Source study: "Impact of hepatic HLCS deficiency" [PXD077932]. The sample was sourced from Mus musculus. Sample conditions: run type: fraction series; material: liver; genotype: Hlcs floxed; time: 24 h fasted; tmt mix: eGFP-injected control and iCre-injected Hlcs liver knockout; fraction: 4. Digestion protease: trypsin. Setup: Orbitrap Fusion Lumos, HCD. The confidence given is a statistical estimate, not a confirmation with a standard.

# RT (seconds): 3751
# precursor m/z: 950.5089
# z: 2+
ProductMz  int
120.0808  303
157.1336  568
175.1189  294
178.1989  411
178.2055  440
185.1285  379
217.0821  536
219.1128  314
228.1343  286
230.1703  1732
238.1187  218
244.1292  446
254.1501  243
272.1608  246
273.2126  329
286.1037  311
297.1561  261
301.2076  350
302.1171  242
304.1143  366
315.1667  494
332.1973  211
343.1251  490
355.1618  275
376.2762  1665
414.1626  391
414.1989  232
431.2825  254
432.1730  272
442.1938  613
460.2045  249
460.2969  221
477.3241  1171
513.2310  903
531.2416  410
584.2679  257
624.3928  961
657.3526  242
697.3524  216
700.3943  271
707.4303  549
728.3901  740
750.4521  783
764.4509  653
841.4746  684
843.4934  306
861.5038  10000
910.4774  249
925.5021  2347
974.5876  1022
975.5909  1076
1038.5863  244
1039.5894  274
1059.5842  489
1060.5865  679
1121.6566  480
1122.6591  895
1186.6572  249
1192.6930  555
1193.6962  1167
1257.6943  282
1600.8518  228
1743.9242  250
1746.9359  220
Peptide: AISESGVAFIPGM(ox)FTK(tmt) - uncertain; AISESGVAFIP(ox)GMFTK(tmt) - outside chance
Protein match: Carboxylesterase 1F (Ces1f, Q91WU0) | Residues: 243-258 | Measured neutral mass: 1899.003 Da
Explained peaks for the first candidate: 861.5038 (y6-CH4SO), 925.5021 (y6), 230.1703 (intact tag), 376.2762 (y1), 477.3241 (y2), 975.5909 (y7-CH4SO isotope), 974.5876 (y7-CH4SO), 624.3928 (y3), 764.4509 (y5-CH4SO), 157.1336 (a2), 1192.6930 (y9-CH4SO), 707.4303 (y4-CH4SO), 315.1667 (internal SGVA), 1121.6566 (y8-CH4SO), 244.1292 (internal SGV), 185.1285 (b2), 304.1143 (internal SES), 286.1037 (internal SES-H2O), 120.0808 (immonium F), 228.1343 (internal GVA), 1039.5894 (y7 isotope), 272.1608 (b3), 1038.5863 (y7), 254.1501 (b3-H2O), 302.1171 (internal PGM(ox)), 460.2969 (y2-NH3), 697.3524 (b8-H2O), 332.1973 (internal AFI)